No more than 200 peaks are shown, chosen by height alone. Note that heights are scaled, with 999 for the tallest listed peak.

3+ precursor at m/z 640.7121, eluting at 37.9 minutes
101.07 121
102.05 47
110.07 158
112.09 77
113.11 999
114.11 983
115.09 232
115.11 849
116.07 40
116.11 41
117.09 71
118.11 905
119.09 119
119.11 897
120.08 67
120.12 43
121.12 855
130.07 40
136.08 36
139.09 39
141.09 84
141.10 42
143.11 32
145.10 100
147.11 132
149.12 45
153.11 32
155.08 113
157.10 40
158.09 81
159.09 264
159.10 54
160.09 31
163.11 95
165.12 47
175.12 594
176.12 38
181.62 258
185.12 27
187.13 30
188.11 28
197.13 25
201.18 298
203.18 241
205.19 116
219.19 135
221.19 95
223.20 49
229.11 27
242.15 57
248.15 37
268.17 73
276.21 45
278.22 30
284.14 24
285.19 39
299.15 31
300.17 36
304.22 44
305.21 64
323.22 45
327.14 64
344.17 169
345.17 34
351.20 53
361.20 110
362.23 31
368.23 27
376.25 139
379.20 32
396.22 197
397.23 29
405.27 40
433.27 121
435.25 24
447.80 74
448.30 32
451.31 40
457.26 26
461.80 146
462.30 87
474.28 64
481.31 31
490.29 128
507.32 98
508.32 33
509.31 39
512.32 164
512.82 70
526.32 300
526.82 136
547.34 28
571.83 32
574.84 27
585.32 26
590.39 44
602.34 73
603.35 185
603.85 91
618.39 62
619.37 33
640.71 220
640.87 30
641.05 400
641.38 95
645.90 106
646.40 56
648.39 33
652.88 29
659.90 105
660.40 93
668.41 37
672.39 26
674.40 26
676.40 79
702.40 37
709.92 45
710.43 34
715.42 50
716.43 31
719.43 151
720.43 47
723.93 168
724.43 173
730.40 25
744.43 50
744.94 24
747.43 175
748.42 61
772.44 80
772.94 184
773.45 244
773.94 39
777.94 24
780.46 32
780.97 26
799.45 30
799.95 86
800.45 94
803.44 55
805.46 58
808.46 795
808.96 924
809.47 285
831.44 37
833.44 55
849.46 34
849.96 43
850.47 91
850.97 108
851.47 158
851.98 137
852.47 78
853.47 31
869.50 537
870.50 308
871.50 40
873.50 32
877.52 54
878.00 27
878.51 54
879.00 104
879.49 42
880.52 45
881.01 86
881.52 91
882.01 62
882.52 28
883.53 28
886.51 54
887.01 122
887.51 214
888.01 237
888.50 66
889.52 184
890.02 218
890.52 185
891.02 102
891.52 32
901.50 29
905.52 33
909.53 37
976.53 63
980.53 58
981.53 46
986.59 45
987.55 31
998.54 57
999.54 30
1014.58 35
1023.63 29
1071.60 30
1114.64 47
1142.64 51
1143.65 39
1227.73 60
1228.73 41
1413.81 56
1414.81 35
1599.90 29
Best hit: (itraq8)-AGK(itraq8)E(cam)PGLQIWR
Estimated confidence: doubtful
Fragment matches:
175.12 y1 +R
361.20 y2 +W
474.28 y3 +I
602.34 y4 +Q
715.42 y5 +L
772.44 y6 +G
869.50 y7 +P
435.25 y7^2
744.43 y9^2 +K(itraq8)E(cam)
772.94 y10^2 +G
376.25 b1 +(itraq8)-A
433.27 b2 +G
526.32 b4^2 +K(itraq8)E(cam)
574.84 b5^2 +P
603.35 b6^2 +G
659.90 b7^2 +L
723.93 b8^2 +Q
780.46 b9^2 +I
873.50 b10^2 +W
158.09 y1-NH3
344.17 y2-NH3
457.26 y3-NH3
405.27 a2
640.71 p^3
268.17 int(PGL)
396.22 int(PGLQ)
509.31 int(PGLQI)
716.43 int(K(itraq8)E(cam)P)
773.45 int(GK(itraq8)E(cam)P)
101.07 Q immonium
112.09 R-NH3 immonium
159.09 W immonium
113.11 reporter
114.11 reporter
115.11 reporter
116.11 reporter
118.11 reporter
119.11 reporter
120.12 reporter
121.12 reporter
160.09 W immonium+i
176.12 y1+i
345.17 y2-NH3+i
397.23 int(PGLQ)+i
526.82 b4^2+i
603.85 b6^2+i
641.05 p^3+i
641.38 p^3+2i
724.43 b8^2+i
744.94 y9^2+i
780.97 b9^2+i
870.50 y7+i
871.50 y7+2i

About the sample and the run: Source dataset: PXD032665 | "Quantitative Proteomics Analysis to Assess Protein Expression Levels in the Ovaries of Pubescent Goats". The sample originates from Capra hircus. Sample details: strain: Anhui white goat; material: ovary; itraq mix: prepubertal and pubertal ovaries. The digesting enzyme was trypsin. For these measurements the instrument was Q Exactive HF.